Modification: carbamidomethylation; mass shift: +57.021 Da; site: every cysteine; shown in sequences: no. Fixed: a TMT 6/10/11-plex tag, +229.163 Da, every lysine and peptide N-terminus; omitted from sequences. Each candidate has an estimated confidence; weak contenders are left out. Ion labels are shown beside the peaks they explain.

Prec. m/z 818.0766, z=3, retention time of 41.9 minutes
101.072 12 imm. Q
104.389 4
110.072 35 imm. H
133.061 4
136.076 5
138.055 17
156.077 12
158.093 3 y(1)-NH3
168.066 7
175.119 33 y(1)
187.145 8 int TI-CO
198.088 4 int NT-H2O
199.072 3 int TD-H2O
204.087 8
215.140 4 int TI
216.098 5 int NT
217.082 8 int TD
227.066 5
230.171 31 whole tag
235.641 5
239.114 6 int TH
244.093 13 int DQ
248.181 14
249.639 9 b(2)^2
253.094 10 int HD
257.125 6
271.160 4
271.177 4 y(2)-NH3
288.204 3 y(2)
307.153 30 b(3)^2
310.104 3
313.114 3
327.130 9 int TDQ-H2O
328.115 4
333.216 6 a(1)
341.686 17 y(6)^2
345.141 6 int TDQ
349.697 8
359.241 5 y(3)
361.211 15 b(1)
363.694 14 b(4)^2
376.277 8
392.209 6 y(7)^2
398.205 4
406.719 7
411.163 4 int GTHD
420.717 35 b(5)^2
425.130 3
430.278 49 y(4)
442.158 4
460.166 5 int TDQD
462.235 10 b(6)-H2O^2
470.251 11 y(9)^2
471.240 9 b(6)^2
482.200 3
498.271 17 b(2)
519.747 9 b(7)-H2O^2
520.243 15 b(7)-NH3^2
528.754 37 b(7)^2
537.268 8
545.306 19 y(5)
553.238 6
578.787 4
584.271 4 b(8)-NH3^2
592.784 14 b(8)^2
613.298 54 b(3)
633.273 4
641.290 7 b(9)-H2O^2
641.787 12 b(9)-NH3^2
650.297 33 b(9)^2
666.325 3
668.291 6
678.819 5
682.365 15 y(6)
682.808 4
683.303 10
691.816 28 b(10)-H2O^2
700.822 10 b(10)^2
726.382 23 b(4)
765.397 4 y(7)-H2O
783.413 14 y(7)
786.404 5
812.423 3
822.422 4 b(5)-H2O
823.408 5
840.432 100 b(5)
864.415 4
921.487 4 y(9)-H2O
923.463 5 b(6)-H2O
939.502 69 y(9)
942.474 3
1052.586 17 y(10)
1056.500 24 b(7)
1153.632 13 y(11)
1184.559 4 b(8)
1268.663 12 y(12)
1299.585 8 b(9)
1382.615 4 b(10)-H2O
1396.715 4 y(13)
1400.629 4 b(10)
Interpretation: MHDLNTDQDTIVGTHDAAIR
ID confidence: secure
Molecular formula: C99[13C]4H167N30[15N]O36S; Calculated monoisotopic mass: 2451.2015 Da; Mass error: +2.6 ppm; Intensity explained: 83%; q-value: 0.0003; Species: Oreochromis niloticus; Precursor neutral mass: 2451.208 Da

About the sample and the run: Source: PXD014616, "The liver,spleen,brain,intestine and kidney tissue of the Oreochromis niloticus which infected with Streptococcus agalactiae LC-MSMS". Sample: Oreochromis niloticus niloticus. Conditions of this sample: fraction: 5. The proteins were cleaved with trypsin. Fragmentation was carried out by HCD, with Q Exactive as the instrument.